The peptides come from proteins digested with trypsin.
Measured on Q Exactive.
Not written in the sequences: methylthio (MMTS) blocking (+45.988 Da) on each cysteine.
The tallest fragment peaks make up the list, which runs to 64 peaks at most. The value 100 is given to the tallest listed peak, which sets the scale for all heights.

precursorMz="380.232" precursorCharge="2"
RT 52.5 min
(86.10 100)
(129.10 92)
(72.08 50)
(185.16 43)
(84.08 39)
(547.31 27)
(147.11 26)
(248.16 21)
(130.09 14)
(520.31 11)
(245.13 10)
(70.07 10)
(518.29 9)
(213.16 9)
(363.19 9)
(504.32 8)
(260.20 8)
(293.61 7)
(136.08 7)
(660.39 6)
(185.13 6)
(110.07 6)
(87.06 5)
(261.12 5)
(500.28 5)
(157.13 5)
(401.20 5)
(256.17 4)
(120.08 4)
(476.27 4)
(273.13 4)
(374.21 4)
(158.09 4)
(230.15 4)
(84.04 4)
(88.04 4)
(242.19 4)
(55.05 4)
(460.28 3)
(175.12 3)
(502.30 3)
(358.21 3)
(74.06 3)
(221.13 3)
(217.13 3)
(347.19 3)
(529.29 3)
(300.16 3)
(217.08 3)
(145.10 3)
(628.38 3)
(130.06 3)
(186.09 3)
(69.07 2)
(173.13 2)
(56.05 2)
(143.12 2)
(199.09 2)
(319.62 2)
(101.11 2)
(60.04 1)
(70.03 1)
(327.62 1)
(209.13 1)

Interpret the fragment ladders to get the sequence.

The precursor ion (m/z 380.232, charge 2+) has a neutral mass of 758.449 Da.

y ions read from the C-terminal end; the starting point is water plus a proton (19.018):
y1 147.11: +128.09 = K
y2 248.16: +101.05 = T
y3 363.19: +115.03 = D
y4 476.27: +113.08 = L/I
y5 547.31: +71.04 = A
y6 660.39: +113.08 = L/I
Last y ion to MH+: 99.07 = V

Peptide match VIALDTK; calc. mass 758.454 Da. The steps do not tell L from I, so the letters chosen there are not shown by the ladders.

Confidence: probable
Peak assignments:
72.08  imm V
74.06  imm T
84.08  imm K-NH3
86.10  imm L/I
88.04  imm D
101.11  imm K
129.10  y1-H2O
130.09  y1-NH3
147.11  y1
157.13  int IA-CO
185.13  int IA
185.16  a2
213.16  b2
217.08  int DT
230.15  y2-H2O
248.16  y2
300.16  int ALD
363.19  y3
401.20  int ALDT
476.27  y4
529.29  y5-H2O
547.31  y5
660.39  y6